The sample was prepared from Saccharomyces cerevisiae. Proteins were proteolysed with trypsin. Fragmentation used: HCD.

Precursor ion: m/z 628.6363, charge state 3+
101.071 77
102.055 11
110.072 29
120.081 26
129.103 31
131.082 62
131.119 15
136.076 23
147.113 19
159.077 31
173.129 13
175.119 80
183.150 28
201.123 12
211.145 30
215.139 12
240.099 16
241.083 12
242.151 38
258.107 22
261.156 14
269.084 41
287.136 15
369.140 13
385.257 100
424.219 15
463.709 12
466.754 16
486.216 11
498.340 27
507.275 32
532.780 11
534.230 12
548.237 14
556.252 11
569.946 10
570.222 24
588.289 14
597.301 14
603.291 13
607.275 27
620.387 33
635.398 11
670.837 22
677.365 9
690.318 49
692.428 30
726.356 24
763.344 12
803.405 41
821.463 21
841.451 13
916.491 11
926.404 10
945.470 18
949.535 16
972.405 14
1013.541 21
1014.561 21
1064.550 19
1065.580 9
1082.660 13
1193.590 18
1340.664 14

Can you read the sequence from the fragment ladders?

Given a precursor m/z of 628.6363 and a charge of 3+, the neutral mass equals 1882.887 Da.

Beginning at water plus a proton (19.018), read the y ions from the C-terminus:
y1 175.119: +156.101 = R
y3 385.257: +210.138 = possibly L/I + P
y4 498.340: +113.083 = L/I
y5 635.398: +137.058 = H
y6 692.428: +57.030 = G
y7 821.463: +129.035 = E
y8 949.535: +128.072 = Q
y9 1064.550: +115.015 = D
y10 1193.590: +129.040 = E
y11 1340.664: +147.074 = F
MH+ minus the last y ion: 543.23 = a stretch that the mass alone does not identify

b ions: N-terminus first, starting mass one proton (1.007):
b2 159.077: +158.070 = possibly A + S, or G + T
b3 287.136: +128.059 = Q

Across the two ladders, b 287.136 to the complement of y 1340.664: 257.10 = possibly A + W, or E + Q

Partial sequence: [158.070]Q[257.10]FEDQEGHL[210.138]R. L stands for leucine or isoleucine, which have the same mass.

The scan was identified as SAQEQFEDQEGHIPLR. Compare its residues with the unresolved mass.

SA weighs 158.069, for the gap of 158.070.
EQ weighs 257.101, for the gap of 257.10.
PL weighs 210.137, for the gap of 210.138.
The peptide's calculated mass is 1882.881 Da.

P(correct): 0.99
Labelled peaks: 385.257 y3, 175.119 y1, 101.071 Imm-Q, 131.082 a2, 159.077 b2, 211.145 internal-IP, 692.428 y6, 110.072 Imm-H, 183.150 internal-IP-CO, 498.340 y4, 120.081 Imm-F, 726.356 y12-NH3 2+, 670.837 y11 2+, 821.463 y7, 1064.550 y9, 1193.590 y10, 466.754 y8-NH3 2+, 949.535 y8, 287.136 b3, 588.289 y10-H2O 2+, 1340.664 y11, 597.301 y10 2+, 102.055 Imm-E, 532.780 y9 2+, 635.398 y5
Apparently also in the isolation window: LEPLLSGGGQER, 2+, precursor 628.34. Ions: 603.291 y6, 690.318 y7, 803.405 y8, 916.491 y9, 1013.541 y10